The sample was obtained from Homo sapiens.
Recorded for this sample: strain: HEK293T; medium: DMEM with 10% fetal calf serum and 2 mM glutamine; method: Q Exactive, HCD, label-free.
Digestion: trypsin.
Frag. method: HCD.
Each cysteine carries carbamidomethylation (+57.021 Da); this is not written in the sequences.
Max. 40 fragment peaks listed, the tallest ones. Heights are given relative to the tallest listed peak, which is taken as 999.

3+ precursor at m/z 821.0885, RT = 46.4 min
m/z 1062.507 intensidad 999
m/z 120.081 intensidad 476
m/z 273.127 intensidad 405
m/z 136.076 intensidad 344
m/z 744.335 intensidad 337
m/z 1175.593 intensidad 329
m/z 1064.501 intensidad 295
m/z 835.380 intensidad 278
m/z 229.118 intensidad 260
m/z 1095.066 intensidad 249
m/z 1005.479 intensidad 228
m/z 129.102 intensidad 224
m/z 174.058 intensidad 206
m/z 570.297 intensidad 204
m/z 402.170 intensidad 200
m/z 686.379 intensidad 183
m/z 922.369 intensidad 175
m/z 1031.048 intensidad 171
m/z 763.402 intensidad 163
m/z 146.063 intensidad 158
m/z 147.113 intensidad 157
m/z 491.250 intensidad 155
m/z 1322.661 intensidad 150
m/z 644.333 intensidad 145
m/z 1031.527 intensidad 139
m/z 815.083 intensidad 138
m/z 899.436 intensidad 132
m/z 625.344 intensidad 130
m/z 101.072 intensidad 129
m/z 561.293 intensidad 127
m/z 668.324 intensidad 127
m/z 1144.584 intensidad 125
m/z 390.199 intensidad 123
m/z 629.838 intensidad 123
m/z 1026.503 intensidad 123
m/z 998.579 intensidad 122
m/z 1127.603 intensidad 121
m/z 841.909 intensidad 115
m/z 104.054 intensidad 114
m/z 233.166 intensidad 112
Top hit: [+42.0106]-MVEADRPGKLFIGGLNTETNEK, 99%
PTMs: acetylation on the N-terminus | Precursor error: +4.8 ppm | Intensity explained: 68% | Measured neutral mass: 2460.244 Da | Order not shown by the fragments: A4-R6, P7-K9, G14-L15, N16-E18, N20-E21
Assigned peaks:
m/z 1062.507 intensidad 999 "y10+"
m/z 120.081 intensidad 476 "immonium F"
m/z 273.127 intensidad 405 "b2+"
m/z 136.076 intensidad 344 "?"
m/z 744.335 intensidad 337 "b6+"
m/z 1175.593 intensidad 329 "y11+"
m/z 1064.501 intensidad 295 "?"
m/z 835.380 intensidad 278 "y7+"
m/z 229.118 intensidad 260 "internal VE"
m/z 1095.066 intensidad 249 "y20++"
m/z 1005.479 intensidad 228 "y9+"
m/z 129.102 intensidad 224 "y1-H2O+"
m/z 174.058 intensidad 206 "b1+"
m/z 570.297 intensidad 204 "b10++"
m/z 402.170 intensidad 200 "b3+"
m/z 686.379 intensidad 183 "?"
m/z 922.369 intensidad 175 "?"
m/z 1031.048 intensidad 171 "?"
m/z 763.402 intensidad 163 "y21+++"
m/z 146.063 intensidad 158 "a1+"
m/z 147.113 intensidad 157 "y1+"
m/z 491.250 intensidad 155 "y4+"
m/z 1322.661 intensidad 150 "y12+"
m/z 644.333 intensidad 145 "?"
m/z 1031.527 intensidad 139 "?"
m/z 815.083 intensidad 138 "precursor-H2O+++"
m/z 899.436 intensidad 132 "?"
m/z 625.344 intensidad 130 "?"
m/z 101.072 intensidad 129 "?"
m/z 561.293 intensidad 127 "b10-H2O++"
m/z 668.324 intensidad 127 "?"
m/z 1144.584 intensidad 125 "?"
m/z 390.199 intensidad 123 "y3+"
m/z 629.838 intensidad 123 "?"
m/z 1026.503 intensidad 123 "b9+"
m/z 998.579 intensidad 122 "?"
m/z 1127.603 intensidad 121 "?"
m/z 841.909 intensidad 115 "?"
m/z 104.054 intensidad 114 "immonium M"
m/z 233.166 intensidad 112 "?"